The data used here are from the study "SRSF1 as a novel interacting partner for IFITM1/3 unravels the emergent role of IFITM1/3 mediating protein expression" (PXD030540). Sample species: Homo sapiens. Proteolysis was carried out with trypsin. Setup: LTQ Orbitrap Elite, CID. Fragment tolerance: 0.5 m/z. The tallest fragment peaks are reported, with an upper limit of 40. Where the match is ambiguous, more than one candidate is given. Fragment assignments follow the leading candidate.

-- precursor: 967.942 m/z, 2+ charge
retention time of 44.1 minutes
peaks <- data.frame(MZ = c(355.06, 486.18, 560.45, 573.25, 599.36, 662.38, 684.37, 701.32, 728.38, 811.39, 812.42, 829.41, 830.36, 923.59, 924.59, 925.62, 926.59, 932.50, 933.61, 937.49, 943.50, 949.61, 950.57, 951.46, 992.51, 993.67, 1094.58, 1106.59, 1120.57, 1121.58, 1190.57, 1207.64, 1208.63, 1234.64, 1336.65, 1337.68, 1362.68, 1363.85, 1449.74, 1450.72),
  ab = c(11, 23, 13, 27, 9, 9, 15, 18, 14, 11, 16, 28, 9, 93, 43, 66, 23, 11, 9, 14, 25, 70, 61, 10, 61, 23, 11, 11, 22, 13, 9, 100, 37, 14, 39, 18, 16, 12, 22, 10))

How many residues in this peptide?
16 residues.

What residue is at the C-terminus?
Lysine (K).

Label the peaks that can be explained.
573.25 -> y5, 701.32 -> y6, 829.41 -> y7, 992.51 -> y8, 1120.57 -> y9, 1207.64 -> y10, 1336.65 -> y11, 599.36 -> b5, 728.38 -> b6, 943.50 -> b8, 1106.59 -> b9, 1234.64 -> b10, 1362.68 -> b11, 684.37 -> y6-NH3, 811.39 -> y7-H2O, 812.42 -> y7-NH3, 1190.57 -> y10-NH3, 486.18 -> b4 or y4, 1449.74 -> y12 or b12, 830.36 -> y7 isotope, 993.67 -> y8 isotope, 1121.58 -> y9 isotope, 1208.63 -> y10 isotope, 1337.68 -> y11 isotope, 1363.85 -> b11 isotope

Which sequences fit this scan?
INEELESQYQQSMDSK[Label:13C(6)] [99%]

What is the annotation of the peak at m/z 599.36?
The ion b5 accounts for m/z 599.36: the first 5 residues (INEEL), charge 1+.

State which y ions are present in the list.
y5, y6, y7, y8, y9, y10 and y11.

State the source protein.
Small acidic protein (SMAP, O00193), residues 76 to 91.